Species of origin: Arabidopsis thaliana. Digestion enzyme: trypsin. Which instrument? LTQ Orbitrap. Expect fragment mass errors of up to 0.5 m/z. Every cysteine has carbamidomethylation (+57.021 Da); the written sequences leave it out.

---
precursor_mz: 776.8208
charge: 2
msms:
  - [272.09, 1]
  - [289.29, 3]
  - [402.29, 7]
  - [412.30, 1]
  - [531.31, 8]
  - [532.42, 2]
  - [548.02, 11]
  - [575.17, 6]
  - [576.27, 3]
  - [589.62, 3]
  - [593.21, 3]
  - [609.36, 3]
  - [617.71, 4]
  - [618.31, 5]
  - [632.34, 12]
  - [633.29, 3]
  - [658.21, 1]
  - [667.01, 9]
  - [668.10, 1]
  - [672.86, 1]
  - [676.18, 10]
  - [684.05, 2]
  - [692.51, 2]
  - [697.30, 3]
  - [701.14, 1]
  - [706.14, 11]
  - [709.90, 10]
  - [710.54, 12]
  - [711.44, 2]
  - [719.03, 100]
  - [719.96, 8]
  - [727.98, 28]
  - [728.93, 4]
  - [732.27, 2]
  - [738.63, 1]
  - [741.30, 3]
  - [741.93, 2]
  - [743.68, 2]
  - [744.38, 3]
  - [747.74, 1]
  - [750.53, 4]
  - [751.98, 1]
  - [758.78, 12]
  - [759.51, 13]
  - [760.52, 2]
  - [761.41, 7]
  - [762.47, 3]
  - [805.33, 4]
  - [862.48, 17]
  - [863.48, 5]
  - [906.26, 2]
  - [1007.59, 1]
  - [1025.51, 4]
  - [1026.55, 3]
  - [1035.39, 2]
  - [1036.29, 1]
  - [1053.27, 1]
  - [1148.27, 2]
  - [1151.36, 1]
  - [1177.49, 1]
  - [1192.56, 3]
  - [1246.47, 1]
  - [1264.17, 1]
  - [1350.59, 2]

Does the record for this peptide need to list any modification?
Affirmative: phosphorylation on S5.

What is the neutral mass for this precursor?
1551.627 Da, which is the difference m/z − 1.00728 multiplied by 2.

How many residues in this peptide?
Residues: 13.

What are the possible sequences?
AMGTS(ph)YTETELNR (confidence 90%); alternatively AMGT(ph)SYTETELNR (confidence 10%)
The peaks do not settle the modification site.

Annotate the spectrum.
289.29 [y2]; 402.29 [y3]; 531.31 [y4]; 632.34 [y5]; 761.41 [y6]; 862.48 [y7]; 1025.51 [y8]; 1192.56 [y9]; 676.18 [y11 2+]; 741.30 [y12 2+]; 744.38 [y6-NH3]; 548.02 [y9-H3PO4 2+]; 667.01 [y11-H2O 2+]; 692.51 [y12-H3PO4 2+]; 593.21 [b6-H3PO4]; 1246.47 [b11-H2O]; 727.98 [precursor-H3PO4 2+]; 532.42 [y4 M+1]; 633.29 [y5 M+1]; 762.47 [y6 M+1]; 863.48 [y7 M+1]; 1026.55 [y8 M+1]